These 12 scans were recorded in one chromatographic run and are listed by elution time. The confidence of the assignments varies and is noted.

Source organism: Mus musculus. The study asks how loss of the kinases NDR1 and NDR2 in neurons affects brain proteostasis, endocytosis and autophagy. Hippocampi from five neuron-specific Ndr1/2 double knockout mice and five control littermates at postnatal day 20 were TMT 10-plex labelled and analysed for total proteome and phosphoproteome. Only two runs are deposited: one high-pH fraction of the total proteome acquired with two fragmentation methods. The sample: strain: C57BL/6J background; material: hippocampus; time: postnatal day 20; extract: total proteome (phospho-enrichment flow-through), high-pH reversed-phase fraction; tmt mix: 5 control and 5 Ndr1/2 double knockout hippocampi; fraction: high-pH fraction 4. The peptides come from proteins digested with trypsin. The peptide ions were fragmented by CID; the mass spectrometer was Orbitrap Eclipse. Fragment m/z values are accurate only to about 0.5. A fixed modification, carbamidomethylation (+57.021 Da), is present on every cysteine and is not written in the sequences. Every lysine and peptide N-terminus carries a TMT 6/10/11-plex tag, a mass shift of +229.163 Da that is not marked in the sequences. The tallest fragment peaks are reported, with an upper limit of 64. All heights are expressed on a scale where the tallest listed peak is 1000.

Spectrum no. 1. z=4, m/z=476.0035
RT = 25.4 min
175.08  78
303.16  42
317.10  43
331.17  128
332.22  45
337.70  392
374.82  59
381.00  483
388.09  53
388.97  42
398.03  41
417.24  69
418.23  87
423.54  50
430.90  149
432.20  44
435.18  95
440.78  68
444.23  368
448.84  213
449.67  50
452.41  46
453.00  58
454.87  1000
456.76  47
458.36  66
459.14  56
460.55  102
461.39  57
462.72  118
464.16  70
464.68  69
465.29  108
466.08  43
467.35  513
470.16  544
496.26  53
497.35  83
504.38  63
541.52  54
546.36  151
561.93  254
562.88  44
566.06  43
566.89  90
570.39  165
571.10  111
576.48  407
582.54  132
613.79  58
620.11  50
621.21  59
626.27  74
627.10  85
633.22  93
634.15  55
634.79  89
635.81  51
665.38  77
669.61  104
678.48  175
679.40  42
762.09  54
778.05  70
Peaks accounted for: y1 (175.08) | a1 (303.16) | y2 or b1 (331.17) | y7+++ (337.70) | b2 (418.23) | b3 (546.36) | y8++ (570.39) | b12+++ (576.48) | b4 (633.22) | y9++ (634.79) | y10++ (678.48)
Likeliest peptide: TSQSEETRVWHRR, 0.99

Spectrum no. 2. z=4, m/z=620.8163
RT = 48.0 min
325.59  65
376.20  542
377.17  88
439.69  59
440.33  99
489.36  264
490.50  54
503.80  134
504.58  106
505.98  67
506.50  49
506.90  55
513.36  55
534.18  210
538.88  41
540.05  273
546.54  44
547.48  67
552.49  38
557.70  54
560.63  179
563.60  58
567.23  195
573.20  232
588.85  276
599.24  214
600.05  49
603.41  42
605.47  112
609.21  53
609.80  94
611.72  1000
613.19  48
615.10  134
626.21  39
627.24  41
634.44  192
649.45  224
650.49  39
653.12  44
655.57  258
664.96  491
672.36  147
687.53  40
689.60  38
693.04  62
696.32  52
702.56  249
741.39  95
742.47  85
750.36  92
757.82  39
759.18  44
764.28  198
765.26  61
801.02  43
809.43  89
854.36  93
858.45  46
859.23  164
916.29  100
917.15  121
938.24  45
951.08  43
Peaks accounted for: y1 (376.20) | y1 13C (377.17) | y2 (489.36) | y2 13C (490.50) | b8++ (552.49) | b13+++ (573.20) | y8++ or b14+++ (611.72) | y3 (649.45) | y3 13C (650.49) | y14+++ (655.57) | b15+++ (664.96) | y9++ (689.60) | b16+++ (702.56) | y4 (764.28) | y4 13C (765.26) | b12++ (809.43) | b13++ (859.23) | b14++ (916.29)
Likeliest peptide: STVASCMHRQETVDCLK, 0.99

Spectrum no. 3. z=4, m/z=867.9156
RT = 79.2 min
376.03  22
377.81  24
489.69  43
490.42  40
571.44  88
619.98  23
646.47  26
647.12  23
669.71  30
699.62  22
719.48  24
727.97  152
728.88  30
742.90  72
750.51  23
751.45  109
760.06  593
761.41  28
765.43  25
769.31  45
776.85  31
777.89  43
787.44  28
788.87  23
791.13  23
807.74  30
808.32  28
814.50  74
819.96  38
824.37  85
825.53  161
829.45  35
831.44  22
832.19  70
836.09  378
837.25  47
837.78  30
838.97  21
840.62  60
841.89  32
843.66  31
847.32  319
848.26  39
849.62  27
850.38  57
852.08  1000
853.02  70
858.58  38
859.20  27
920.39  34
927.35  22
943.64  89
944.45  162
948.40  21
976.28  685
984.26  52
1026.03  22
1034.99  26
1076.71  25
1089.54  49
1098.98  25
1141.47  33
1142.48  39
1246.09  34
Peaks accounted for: b5++ (571.44) | b2 (750.51) | y12++ (760.06) | b9++ (824.37) | b3 (849.62) | b12++ (976.28) | y20++ (1246.09)
Likeliest peptide: YKVEYPVM(+15.99)YSTDPENGHM(+15.99)FNCIQR, 0.99

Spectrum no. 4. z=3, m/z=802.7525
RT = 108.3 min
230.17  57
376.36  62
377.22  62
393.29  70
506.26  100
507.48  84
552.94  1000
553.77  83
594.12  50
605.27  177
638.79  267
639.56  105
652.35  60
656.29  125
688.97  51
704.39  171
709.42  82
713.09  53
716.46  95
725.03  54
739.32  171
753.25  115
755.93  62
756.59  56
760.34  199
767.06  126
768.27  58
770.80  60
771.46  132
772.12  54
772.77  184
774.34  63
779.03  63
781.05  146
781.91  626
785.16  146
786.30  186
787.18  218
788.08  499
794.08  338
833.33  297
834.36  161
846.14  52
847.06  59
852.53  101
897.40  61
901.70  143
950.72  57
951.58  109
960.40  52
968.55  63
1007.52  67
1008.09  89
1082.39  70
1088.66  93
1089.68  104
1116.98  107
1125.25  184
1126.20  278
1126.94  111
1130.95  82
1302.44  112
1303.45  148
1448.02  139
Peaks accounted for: b1 (393.29) | b2 (506.26) | y9++ (552.94) | b9++ (594.12) | b3 (605.27) | y11++ (638.79) | b4 (704.39) | y13++ (739.32) | b13++ (772.77) | y14++ (787.18) | b5 (833.33) | b5 13C (834.36) | b14++ (852.53) | y16++ (901.70) | y17++ (950.72) | y18++ (1007.52) | b18++ (1116.98) | b10 (1302.44)
Likeliest peptide: YLVVEPAEGDGALCLVCRR, 0.99

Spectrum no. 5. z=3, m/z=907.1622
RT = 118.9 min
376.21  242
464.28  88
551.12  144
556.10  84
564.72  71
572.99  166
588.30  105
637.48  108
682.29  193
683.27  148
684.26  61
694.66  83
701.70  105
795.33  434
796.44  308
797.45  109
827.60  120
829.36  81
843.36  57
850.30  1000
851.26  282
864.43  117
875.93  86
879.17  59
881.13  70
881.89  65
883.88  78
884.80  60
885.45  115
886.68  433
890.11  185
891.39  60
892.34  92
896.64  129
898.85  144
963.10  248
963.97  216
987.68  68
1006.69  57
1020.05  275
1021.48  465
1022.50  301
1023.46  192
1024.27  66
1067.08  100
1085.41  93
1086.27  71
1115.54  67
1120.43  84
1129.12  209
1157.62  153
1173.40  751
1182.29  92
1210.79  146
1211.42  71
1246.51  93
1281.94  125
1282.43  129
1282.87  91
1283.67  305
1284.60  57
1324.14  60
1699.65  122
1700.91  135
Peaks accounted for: y1 (376.21) | b2 (464.28) | b3 (551.12) | y3 (588.30) | b4 (682.29) | y11++ (701.70) | b5 (795.33) | y14++ (850.30) | y6-NH3 (885.45) | b6-NH3 (891.39) | y16++ (963.10) | y17++ (1020.05) | b7 (1021.48) | b7 13C (1022.50) | y18++ (1085.41) | b19++ (1115.54)
Likeliest peptide: AYSMILLPAEEEAAVGTRPDK, 0.90

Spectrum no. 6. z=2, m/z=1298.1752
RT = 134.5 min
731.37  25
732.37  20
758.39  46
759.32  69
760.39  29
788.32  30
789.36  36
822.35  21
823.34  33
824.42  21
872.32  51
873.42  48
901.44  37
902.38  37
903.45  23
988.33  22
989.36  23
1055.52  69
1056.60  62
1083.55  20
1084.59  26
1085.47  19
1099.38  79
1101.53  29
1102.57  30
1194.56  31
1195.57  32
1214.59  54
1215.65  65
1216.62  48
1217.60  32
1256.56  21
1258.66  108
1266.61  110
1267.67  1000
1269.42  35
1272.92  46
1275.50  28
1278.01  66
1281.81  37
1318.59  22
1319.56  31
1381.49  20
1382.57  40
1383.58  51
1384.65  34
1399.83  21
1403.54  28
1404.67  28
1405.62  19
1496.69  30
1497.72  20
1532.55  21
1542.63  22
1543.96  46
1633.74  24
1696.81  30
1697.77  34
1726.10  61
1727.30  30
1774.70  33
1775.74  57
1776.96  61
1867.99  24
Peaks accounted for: b5 (731.37) | b6 (788.32) | y5 (822.35) | b7 (901.44) | b9-H2O (1083.55) | b9 (1101.53) | b10 (1214.59)
Likeliest peptide: DSEGLGISIIGMGAGADM(+15.99)GLEK, 0.60; alternatively DSEGLGISIIGM(+15.99)GAGADMGLEK, 0.30
The fragments leave the site open.

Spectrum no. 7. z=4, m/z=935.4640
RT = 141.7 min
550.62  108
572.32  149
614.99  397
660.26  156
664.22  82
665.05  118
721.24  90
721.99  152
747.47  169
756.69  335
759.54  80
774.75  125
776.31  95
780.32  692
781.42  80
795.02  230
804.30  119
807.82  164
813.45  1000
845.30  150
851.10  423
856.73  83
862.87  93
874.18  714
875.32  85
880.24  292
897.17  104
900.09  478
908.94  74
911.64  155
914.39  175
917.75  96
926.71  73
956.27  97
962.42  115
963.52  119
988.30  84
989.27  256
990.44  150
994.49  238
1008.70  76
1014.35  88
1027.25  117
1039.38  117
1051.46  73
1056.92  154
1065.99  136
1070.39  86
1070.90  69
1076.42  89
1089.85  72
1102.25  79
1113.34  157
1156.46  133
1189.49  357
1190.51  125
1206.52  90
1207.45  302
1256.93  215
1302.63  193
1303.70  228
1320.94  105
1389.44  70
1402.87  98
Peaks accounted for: b3 (572.32) | b8++ (614.99) | y6 (660.26) | b9++ (664.22) | b17+++ (756.69) | b5 (776.31) | b18+++ (780.32) | b11++ (795.02) | b19+++ (813.45) | b20+++ (851.10) | y16++ (862.87) | y8 (874.18) | y8 13C (875.32) | b6 (962.42) | y9 (989.27) | y9 13C (990.44) | b15++ (1008.70) | b16++ (1065.99) | y11 (1189.49) | y11 13C (1190.51) | y22++ (1206.52) | y12 (1302.63) | y25++ (1389.44)
Likeliest peptide: LNDGFWHEVNFVAQENHAVISIDDVEGAEVR, 0.99

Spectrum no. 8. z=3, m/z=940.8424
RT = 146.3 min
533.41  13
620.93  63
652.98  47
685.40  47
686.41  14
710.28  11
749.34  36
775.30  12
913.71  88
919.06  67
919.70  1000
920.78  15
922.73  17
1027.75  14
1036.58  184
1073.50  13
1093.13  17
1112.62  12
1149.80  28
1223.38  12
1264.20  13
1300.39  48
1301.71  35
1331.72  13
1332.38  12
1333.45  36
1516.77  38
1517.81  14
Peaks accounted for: y9++ (652.98) | y4 (749.34) | b15-H2O++ (913.71) | b17++ (1036.58) | b19++ (1149.80) | b12 (1516.77) | b12 13C (1517.81)
Likeliest peptide: SSEIEQAVQSLDRNGIDLLM(+15.99)K, 0.99

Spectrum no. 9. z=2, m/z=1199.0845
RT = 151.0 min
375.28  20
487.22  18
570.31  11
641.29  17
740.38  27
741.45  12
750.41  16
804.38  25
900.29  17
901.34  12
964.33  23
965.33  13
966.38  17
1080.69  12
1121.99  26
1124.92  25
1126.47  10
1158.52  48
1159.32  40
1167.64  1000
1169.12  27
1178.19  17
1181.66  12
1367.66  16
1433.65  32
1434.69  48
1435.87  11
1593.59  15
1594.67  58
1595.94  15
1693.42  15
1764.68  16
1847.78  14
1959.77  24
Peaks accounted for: y3 (375.28) | b2 (487.22) | y6 (750.41) | b5 (804.38) | b6 (964.33) | b6 13C (965.33) | y8 (966.38) | y12 (1433.65)
Likeliest peptide: QEM(+15.99)AVCPEQLSEFLDSLR, 0.90

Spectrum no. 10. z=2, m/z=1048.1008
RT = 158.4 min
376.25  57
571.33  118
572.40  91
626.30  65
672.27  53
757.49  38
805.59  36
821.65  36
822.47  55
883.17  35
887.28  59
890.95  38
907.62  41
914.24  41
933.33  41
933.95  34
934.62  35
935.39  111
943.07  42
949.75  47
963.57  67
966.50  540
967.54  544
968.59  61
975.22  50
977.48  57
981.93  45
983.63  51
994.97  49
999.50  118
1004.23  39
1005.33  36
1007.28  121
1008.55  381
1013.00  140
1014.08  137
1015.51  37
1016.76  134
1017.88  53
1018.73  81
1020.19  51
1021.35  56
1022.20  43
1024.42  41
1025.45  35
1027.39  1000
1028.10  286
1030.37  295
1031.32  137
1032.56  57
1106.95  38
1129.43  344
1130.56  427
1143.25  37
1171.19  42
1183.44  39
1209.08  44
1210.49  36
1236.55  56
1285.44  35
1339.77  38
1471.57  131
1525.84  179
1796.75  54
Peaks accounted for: b3 (571.33) | b5 (757.49) | y10 (966.50) | b8 (1129.43)
Likeliest peptide: LLDSVEQDPGALLLGAVR, 0.60

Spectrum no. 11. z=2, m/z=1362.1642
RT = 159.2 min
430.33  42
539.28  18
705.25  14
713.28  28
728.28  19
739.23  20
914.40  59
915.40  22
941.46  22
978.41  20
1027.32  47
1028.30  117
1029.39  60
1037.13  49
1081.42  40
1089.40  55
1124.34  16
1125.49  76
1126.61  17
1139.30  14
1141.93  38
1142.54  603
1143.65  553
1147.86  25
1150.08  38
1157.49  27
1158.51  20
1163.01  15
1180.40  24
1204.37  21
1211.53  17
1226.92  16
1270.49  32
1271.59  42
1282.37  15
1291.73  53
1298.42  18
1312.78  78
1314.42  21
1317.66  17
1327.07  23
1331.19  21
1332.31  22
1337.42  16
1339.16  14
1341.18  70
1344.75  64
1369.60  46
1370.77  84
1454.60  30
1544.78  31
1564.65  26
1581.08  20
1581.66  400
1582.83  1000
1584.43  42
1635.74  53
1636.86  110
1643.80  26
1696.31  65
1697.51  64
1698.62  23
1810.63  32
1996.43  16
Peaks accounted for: b2 (430.33) | y4 (539.28) | y6 (739.23) | b7 (914.40) | b7 13C (915.40) | y8 (941.46) | b8 (1027.32) | y9 (1028.30) | y9 13C (1029.39) | b9-NH3 (1125.49) | b9-NH3 13C (1126.61) | b9 (1142.54) | y10 (1157.49) | y10 13C (1158.51) | y11 (1270.49) | y12 (1369.60) | y14-NH3 (1564.65) | y14 (1581.66)
Likeliest peptide: SLPSNGELDPDVLESMASLGCFR, 0.99

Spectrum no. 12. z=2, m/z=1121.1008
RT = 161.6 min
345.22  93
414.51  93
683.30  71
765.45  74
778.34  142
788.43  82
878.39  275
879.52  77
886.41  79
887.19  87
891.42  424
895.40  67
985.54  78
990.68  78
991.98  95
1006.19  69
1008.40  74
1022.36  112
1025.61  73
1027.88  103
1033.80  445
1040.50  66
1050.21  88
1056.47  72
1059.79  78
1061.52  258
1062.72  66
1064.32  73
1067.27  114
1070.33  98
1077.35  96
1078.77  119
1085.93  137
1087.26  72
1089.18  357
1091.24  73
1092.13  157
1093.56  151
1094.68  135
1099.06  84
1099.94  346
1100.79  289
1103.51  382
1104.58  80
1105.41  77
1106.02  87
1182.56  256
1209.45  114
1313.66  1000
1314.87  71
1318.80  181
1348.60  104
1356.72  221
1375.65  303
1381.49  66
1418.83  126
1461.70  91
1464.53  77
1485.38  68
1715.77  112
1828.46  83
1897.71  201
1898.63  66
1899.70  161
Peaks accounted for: y3 (345.22) | b2 (414.51) | b6 (886.41) | b7 (1033.80)
Likeliest peptide: IALTEEFSQVYSLADGIR, 0.90